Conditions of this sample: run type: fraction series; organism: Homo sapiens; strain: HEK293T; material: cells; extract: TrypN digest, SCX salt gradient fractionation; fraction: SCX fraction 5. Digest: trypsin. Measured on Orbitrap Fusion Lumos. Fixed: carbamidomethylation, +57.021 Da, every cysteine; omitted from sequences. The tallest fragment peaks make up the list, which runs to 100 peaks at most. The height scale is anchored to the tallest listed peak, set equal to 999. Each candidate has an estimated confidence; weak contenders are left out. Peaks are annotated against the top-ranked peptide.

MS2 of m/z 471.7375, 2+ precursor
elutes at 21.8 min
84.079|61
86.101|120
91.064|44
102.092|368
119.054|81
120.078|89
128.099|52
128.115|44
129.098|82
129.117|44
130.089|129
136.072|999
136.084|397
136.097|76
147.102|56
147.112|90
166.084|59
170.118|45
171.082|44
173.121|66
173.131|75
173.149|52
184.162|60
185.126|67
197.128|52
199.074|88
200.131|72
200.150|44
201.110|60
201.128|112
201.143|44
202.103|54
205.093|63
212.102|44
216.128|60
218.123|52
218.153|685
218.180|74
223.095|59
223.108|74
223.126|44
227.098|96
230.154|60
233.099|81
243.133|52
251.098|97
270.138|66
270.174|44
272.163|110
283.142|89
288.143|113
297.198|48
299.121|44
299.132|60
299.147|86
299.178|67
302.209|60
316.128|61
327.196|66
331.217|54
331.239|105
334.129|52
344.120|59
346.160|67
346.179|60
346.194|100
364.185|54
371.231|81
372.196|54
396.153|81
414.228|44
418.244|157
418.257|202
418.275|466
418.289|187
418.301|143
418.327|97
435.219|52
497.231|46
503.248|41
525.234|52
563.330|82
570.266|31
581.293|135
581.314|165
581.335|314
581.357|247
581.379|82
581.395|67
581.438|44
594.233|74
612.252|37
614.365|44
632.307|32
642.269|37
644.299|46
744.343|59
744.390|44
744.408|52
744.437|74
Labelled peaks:
- 147.11: y1 +K
- 218.15: y2 +A
- 331.24: y3 +I
- 418.28: y4 +S
- 581.34: y5 +Y
- 744.39: y6 +Y
- 199.07: b2 +(-17.03)-QS
- 612.25: b5 +YYS
- 130.09: y1-NH3
- 201.13: y2-NH3
- 563.33: y5-H2O
- 364.19: y6-NH3++
- 344.12: b3-H2O
- 594.23: b5-H2O
- 171.08: a2
- 272.16: internal SIA
First choice: (-17.03)-QSYYSIAK - 0.99
Chemical formula: C44H63N9O14; Precursor mass error: +11.7 ppm; Share of listed intensity explained: 25%; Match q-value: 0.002; Neutral mass: 941.460 Da; Order not shown by the fragments: Q1-S2